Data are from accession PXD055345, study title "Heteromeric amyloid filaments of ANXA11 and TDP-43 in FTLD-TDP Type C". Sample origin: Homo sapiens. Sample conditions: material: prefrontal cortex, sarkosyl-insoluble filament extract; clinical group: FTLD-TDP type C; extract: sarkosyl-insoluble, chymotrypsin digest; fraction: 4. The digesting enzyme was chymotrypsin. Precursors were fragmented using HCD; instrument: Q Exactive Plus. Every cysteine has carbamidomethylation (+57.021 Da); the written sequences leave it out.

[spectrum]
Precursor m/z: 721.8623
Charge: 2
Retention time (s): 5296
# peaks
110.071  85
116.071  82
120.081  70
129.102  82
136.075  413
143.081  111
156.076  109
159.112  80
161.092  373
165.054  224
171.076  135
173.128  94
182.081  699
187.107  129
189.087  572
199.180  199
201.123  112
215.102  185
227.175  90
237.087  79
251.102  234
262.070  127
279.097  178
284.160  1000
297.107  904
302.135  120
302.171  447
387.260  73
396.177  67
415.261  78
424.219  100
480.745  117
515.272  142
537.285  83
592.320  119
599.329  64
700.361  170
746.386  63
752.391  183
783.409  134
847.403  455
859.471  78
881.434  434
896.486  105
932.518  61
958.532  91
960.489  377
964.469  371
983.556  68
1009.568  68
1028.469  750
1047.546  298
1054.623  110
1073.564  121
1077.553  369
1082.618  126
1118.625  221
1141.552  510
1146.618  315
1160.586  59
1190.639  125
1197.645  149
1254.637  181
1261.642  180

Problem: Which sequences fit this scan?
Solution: TSLLM[Oxidation]ERLSVDY - 99%

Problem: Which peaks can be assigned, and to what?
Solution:
ion	m/z
y(1)	182.081
y(2)	297.107
y(3)	396.177
y(6)	752.391
y(7)	881.434
y(8)	1028.469
y(9)	1141.552
y(10)	1254.637
b(2)	189.087
b(3)	302.171
b(7)++	424.219
b(9)	1047.546
b(10)	1146.618
b(11)	1261.642
y(2)-H2O	279.097
y(8)-CH4SO	964.469
y(9)-CH4SO	1077.553
y(10)-CH4SO	1190.639
b(2)-H2O	171.076
b(3)-H2O	284.160
b(9)-CH4SO	983.556
b(9)-H2O++	515.272
b(10)-CH4SO	1082.618
b(11)-CH4SO	1197.645
a(2)	161.092
a(10)	1118.625
int. SV-CO	159.112
int. SL-CO	173.128
int. SV	187.107
int. LL-CO	199.180
int. SL	201.123
int. VD	215.102
int. LL	227.175
int. SVD	302.135
Y immonium	136.075

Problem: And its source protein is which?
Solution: Tubulin alpha-1A chain (TUBA1A, Q71U36), residues 150 to 161; it is shared, with other genes numbering 3.

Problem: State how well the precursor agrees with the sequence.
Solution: The deviation from the calculated m/z of 721.8634 is -1.5 ppm.